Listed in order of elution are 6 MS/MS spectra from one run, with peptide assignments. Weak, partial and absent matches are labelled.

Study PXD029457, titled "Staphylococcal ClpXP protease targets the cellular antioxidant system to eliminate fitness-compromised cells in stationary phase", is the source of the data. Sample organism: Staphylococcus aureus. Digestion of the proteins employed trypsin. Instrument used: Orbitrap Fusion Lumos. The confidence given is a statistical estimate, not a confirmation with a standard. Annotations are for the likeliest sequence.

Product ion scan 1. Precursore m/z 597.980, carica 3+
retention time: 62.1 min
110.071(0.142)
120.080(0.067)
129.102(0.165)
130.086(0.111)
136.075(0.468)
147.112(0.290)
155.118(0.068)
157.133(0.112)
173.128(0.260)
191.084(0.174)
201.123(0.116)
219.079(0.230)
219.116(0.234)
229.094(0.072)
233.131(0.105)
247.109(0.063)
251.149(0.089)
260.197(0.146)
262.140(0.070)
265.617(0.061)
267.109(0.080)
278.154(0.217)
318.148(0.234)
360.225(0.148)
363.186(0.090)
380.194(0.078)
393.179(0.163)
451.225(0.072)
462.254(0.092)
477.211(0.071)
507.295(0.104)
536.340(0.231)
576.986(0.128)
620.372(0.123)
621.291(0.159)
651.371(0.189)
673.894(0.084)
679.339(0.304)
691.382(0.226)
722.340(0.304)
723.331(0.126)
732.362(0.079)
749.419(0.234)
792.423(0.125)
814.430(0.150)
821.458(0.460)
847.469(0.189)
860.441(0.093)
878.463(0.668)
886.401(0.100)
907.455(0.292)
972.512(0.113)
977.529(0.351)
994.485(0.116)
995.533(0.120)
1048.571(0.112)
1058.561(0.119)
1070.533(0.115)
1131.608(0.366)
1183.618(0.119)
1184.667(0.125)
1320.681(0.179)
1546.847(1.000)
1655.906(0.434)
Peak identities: 110.07 -> imm. H, 129.10 -> y1-H2O+, 130.09 -> y1-NH3+, 136.08 -> imm. Y, 147.11 -> y1+, 229.09 -> b2+, 260.20 -> y2+, 536.34 -> y4+, 651.37 -> y5+, 814.43 -> y6+, 1070.53 -> y8+, 1183.62 -> y9+, 1320.68 -> y10+
Top hit: NNEIHIQQYDYLLK at M+1 (0.85)
Bond coverage: 9 of 13

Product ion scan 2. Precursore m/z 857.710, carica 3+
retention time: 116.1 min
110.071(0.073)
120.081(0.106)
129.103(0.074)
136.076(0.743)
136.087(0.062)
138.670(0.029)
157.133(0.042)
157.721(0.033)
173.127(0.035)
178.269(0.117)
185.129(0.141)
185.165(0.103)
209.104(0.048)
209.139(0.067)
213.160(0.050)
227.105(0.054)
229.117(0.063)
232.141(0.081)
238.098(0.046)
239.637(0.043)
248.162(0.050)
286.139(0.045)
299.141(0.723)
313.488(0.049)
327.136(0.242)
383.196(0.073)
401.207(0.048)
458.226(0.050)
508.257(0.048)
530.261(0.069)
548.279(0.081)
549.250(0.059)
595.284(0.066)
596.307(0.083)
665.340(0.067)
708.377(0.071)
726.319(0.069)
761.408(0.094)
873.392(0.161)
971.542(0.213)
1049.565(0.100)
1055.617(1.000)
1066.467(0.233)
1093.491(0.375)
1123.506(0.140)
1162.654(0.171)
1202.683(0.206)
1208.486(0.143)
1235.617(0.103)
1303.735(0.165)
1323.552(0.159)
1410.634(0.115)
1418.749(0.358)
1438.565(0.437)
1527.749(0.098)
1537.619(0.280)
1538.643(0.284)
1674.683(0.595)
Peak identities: 110.07 -> imm. H, 120.08 -> imm. F, 136.08 -> imm. Y, 157.13 -> int. LA-CO, 185.13 -> int. LA, 209.10 -> int. AH, 229.12 -> int. DL, 232.14 -> y2+, 286.14 -> int. GDL, 299.14 -> a2+, 327.14 -> b2+, 508.26 -> y4+, 726.32 -> y5+, 873.39 -> y6+, 1066.47 -> y18++, 1093.49 -> y8+, 1208.49 -> y9+, 1323.55 -> y10+, 1438.57 -> y11+, 1537.62 -> y12+, 1674.68 -> y13+
Top hit: YYITGDLAHVDDDGYFW(+31.99)FEGR (0.90)
Bond coverage: 12 of 20

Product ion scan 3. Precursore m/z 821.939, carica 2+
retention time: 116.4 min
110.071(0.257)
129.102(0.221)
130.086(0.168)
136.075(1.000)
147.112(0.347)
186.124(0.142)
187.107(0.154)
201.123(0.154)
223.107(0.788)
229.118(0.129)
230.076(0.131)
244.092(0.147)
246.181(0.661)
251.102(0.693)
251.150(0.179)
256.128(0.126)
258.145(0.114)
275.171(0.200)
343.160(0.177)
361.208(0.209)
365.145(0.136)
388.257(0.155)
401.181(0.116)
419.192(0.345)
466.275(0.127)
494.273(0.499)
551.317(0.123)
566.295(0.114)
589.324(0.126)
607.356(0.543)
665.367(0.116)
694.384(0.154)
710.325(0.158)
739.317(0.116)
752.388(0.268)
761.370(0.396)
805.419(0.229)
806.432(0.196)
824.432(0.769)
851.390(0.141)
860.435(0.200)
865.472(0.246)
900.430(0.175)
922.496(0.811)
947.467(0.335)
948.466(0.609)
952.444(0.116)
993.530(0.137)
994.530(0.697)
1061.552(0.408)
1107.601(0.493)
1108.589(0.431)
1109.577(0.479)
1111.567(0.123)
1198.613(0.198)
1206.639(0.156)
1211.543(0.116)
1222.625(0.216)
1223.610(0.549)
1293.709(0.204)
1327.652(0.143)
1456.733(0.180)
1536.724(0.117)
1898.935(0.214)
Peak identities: 129.10 -> y1-H2O+, 130.09 -> y1-NH3+, 136.08 -> imm. Y, 147.11 -> y1+, 186.12 -> y2-H2O+, 187.11 -> y2-NH3+, 223.11 -> a2+, 251.10 -> b2+, 258.15 -> y3-NH3+, 275.17 -> y3+, 365.15 -> int. SNY, 388.26 -> y4+, 419.19 -> b4-H2O+, 551.32 -> y5+, 665.37 -> y6+, 752.39 -> y7+, 865.47 -> y8+, 994.53 -> y9+, 1107.60 -> y10+, 1293.71 -> y12+
Top hit: SYVSVIELSNYLAGK (0.99)
Bond coverage: 11 of 14
Peptide ends: one end was not made by the enzyme

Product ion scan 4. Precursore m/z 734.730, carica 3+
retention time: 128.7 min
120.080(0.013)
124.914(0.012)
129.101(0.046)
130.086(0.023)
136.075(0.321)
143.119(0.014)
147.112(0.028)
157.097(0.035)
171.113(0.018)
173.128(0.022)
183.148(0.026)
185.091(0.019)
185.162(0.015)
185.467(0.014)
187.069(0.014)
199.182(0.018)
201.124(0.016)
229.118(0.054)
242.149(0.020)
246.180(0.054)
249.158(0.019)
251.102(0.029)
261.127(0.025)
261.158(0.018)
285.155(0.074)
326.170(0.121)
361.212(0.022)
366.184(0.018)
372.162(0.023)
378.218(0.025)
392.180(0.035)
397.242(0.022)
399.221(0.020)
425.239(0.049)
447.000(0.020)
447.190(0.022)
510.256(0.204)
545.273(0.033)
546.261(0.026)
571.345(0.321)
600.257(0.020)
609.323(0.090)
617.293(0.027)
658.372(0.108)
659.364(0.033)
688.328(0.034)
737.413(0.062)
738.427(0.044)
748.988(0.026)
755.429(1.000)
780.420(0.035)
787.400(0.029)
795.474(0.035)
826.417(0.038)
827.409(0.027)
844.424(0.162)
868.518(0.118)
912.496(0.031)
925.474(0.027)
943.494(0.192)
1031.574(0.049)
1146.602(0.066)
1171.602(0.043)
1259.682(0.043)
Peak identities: 129.10 -> a2+, 130.09 -> y1-NH3+, 136.08 -> imm. Y, 143.12 -> int. AV-CO, 147.11 -> y1+, 157.10 -> b2+, 171.11 -> int. AV, 185.09 -> int. PS, 187.07 -> int. DA, 201.12 -> int. LD-CO, 229.12 -> int. LD, 242.15 -> int. QL, 246.18 -> y2+, 261.13 -> int. LM(+15.99), 285.16 -> b3+, 326.17 -> int. PLD, 361.21 -> y3+, 378.22 -> y7++, 392.18 -> int. IDY, 399.22 -> int. LDAV, 425.24 -> int. PLDV, 447.19 -> int. M(+15.99)LDA, 510.26 -> int. PSPLD, 545.27 -> b5+, 571.35 -> y5+, 609.32 -> int. PSPLDV, 737.41 -> y7-H2O+, 755.43 -> y7+, 780.42 -> b8-CH4SO+, 826.42 -> b8-H2O+, 844.42 -> b8+, 868.52 -> y8+, 925.47 -> b9-H2O+, 943.49 -> b9+, 1031.57 -> y9+, 1146.60 -> y10+, 1171.60 -> b11+, 1259.68 -> y11+
Top hit: GVQLM(+15.99)LDAVIDYLPSPLDVK (0.99)
Bond coverage: 13 of 19

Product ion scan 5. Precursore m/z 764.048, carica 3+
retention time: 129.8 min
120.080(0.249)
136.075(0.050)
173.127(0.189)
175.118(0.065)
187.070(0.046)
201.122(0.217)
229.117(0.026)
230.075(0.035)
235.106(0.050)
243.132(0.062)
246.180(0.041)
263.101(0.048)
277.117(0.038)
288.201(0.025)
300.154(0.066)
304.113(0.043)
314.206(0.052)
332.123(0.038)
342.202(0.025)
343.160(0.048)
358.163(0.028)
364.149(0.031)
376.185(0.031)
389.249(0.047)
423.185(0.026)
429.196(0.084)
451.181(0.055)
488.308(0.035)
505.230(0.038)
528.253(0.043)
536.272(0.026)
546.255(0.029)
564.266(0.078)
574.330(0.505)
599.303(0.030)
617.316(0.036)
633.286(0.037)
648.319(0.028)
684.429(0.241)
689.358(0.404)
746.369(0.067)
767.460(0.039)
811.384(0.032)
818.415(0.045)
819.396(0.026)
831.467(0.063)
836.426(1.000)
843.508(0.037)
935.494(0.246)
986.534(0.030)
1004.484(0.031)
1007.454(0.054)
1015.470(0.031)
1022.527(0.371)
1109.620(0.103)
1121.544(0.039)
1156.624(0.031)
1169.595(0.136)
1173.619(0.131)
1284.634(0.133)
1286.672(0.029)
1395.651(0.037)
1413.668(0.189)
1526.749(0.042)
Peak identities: 120.08 -> imm. F, 173.13 -> a2+, 175.12 -> y1+, 201.12 -> b2+, 235.11 -> int. FS, 243.13 -> int. IE, 263.10 -> int. DF, 288.20 -> y2+, 304.11 -> int. STD, 314.21 -> b3+, 358.16 -> int. IED, 364.15 -> int. TDF, 376.19 -> int. DFI, 389.25 -> y3+, 451.18 -> int. STDF, 505.23 -> int. DFIE, 574.33 -> y5+, 599.30 -> b6-H2O+, 617.32 -> b6+, 689.36 -> y6+, 746.37 -> b7-H2O+, 818.42 -> y7-H2O+, 819.40 -> y7-NH3+, 836.43 -> y7+, 935.49 -> y8+, 1022.53 -> y9+, 1121.54 -> b10+, 1169.60 -> y10+, 1284.63 -> y11+, 1395.65 -> y12-H2O+, 1413.67 -> y12+, 1526.75 -> y13+
Top hit: SLISTDFIEDFSVFDGQTIR (0.99)
Bond coverage: 15 of 19
Peptide ends: one end was not made by the enzyme

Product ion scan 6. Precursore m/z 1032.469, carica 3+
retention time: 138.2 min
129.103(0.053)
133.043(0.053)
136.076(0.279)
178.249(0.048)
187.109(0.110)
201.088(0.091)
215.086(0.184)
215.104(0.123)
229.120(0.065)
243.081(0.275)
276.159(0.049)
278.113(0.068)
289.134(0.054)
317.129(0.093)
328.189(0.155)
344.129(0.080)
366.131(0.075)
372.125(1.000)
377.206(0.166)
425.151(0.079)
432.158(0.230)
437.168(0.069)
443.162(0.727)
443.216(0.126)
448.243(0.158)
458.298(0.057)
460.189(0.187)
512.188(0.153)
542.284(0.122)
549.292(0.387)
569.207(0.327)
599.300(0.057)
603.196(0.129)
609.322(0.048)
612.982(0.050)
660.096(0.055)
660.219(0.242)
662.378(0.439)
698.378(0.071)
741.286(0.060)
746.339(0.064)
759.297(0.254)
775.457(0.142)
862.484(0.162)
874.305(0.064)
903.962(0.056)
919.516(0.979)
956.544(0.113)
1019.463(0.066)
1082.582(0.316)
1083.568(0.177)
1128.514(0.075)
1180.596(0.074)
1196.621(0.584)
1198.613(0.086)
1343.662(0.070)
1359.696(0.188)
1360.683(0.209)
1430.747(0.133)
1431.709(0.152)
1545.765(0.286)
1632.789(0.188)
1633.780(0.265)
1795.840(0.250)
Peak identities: 129.10 -> y1-H2O+, 133.04 -> imm. C(cam), 136.08 -> imm. Y, 187.11 -> int. VD-CO, 201.09 -> int. EA, 215.09 -> a2+, 215.10 -> int. VD, 229.12 -> int. VE, 243.08 -> b2+, 276.16 -> y2+, 278.11 -> int. YN, 317.13 -> int. C(+57.02)GV, 328.19 -> int. DVL, 344.13 -> a3+, 366.13 -> int. YSD, 372.13 -> b3+, 377.21 -> y3+, 425.15 -> b4-H2O+, 432.16 -> int. C(+57.02)GVD, 437.17 -> int. YSDA, 443.16 -> b4+, 443.22 -> int. DVLD, 448.24 -> y4+, 460.19 -> int. VEAC(+57.02), 549.29 -> y5+, 603.20 -> b5+, 660.22 -> b6+, 662.38 -> y6+, 741.29 -> b7-H2O+, 759.30 -> b7+, 775.46 -> y7+, 862.48 -> y8+, 874.31 -> b8+, 919.52 -> y9+, 1082.58 -> y10+, 1196.62 -> y11+, 1359.70 -> y12+, 1430.75 -> y13+, 1545.77 -> y14+, 1632.79 -> y15+, 1633.78 -> y15+ iso1, 1795.84 -> y16+
Top hit: C(+39.99)VEAC(+57.02)GVDVLDVYSDAYNYGSILTATEK (0.75)